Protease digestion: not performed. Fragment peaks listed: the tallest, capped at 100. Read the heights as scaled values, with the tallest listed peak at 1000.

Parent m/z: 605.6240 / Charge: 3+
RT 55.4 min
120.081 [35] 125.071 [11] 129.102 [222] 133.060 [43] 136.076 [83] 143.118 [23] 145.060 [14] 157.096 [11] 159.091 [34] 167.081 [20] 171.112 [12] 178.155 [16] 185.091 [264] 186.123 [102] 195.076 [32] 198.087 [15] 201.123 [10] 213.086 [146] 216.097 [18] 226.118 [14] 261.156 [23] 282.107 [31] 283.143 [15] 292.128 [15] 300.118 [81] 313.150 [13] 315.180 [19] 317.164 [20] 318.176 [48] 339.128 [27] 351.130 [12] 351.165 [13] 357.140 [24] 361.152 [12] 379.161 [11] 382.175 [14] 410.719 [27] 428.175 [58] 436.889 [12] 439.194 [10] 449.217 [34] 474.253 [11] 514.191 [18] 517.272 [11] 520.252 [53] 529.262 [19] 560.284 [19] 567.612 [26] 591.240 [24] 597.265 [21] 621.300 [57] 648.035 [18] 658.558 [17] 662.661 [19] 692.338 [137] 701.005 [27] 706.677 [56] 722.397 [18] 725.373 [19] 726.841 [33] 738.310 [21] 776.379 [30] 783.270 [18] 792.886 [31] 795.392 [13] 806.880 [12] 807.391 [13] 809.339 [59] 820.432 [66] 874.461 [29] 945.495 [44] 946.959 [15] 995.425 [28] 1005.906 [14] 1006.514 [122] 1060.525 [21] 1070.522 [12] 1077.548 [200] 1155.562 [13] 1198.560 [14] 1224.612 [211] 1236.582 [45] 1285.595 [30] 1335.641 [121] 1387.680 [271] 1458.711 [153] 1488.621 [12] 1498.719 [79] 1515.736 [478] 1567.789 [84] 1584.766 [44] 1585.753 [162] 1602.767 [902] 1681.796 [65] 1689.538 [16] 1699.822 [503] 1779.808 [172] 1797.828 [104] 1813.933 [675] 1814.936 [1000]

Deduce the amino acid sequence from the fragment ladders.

Converting the precursor at m/z 605.6240 (3+) to neutral mass gives 1813.850 Da.

y ions: C-terminus first, starting mass water plus a proton (19.018):
y1 133.060: +114.042 = N
y2 261.156: +128.096 = K
y3 318.176: +57.020 = G
y4 449.217: +131.041 = M
y5 520.252: +71.035 = A
y6 621.300: +101.048 = T
y7 692.338: +71.038 = A
y8 820.432: +128.094 = K
y9 1006.514: +186.082 = W
y10 1077.548: +71.034 = A
y11 1224.612: +147.064 = F
y12 1387.680: +163.068 = Y
y13 1458.711: +71.031 = A
y14 1515.736: +57.025 = G
y15 1602.767: +87.031 = S
y16 1699.822: +97.055 = P
Subtracting the last y ion from MH+: 115.04 = D

b ions read from the N-terminal end; the starting point is a proton (1.007):
b2 213.086: +212.079 = possibly D + P
b3 300.118: +87.032 = S
b4 357.140: +57.022 = G
b5 428.175: +71.035 = A
b6 591.240: +163.065 = Y
b7 738.310: +147.070 = F
b8 809.339: +71.029 = A
b9 995.425: +186.086 = W

The peptide DPSGAYFAWKATAMGKN is the match, with a theoretical mass of 1813.846 Da.

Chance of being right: 99%
Identified fragments:
y(15): 1602.767
y(16): 1699.822
y(14): 1515.736
y(12): 1387.680
a(2): 185.091
y(11): 1224.612
y(10): 1077.548
y(15)-NH3: 1585.753
y(13): 1458.711
b(2): 213.086
y(7): 692.338
y(9): 1006.514
internal GK: 186.123
imm. Y: 136.076
b(3): 300.118
y(14)-NH3: 1498.719
y(8): 820.432
y(16)-H2O: 1681.796
b(8): 809.339
b(5): 428.175
y(6): 621.300
y(5): 520.252
y(3): 318.176
y(15)-H2O: 1584.766
y(1): 133.060
imm. F: 120.081
y(4): 449.217
imm. W: 159.091
b(2)-H2O: 195.076
b(3)-H2O: 282.107
y(15)-H2O++: 792.886
b(9): 995.425
b(4)-H2O: 339.128
y(8)++: 410.719
b(4): 357.140
b(6): 591.240
y(2): 261.156
b(7): 738.310
y(10)-NH3: 1060.525
internal MGK: 317.164
internal WK: 315.180
internal SGA: 216.097
internal SGA-H2O: 198.087
internal GAY: 292.128
internal AYF: 382.175
internal SG: 145.060
internal PSGA: 313.150
internal TAMG: 361.152
internal SGAY: 379.161
internal GAYF: 439.194